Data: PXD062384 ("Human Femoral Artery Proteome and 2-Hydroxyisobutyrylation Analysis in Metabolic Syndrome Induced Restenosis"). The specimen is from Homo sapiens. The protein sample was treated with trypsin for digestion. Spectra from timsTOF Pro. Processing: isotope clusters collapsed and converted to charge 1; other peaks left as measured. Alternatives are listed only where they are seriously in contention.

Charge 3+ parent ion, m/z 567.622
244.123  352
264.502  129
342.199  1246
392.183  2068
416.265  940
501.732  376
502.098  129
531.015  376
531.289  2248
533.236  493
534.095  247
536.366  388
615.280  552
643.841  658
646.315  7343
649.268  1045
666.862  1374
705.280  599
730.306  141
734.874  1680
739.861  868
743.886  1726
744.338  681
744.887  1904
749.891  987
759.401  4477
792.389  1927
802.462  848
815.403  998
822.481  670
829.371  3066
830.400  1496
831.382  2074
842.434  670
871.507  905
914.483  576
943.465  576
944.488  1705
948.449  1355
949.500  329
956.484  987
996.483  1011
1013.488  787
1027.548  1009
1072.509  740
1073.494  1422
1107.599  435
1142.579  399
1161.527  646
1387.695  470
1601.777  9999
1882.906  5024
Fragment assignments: 416.27 -> y3, 531.29 -> y4, 646.32 -> y5, 759.40 -> y6, 1387.70 -> y11, 743.89 -> y12^2+, 1601.78 -> y13, 829.37 -> b7, 734.87 -> y12-H2O^2+, 792.39 -> y13-H2O^2+
First choice: VDVERDN(deam)LLDDLQR (strong, 90%)
Elemental formula: C70H117N21O28 | Calculated monoisotopic mass: 1699.8377 Da | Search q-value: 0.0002 | Source protein: Desmin (DES, P17661) | Protein positions: 176-189 | Precursor neutral mass: 1699.844 Da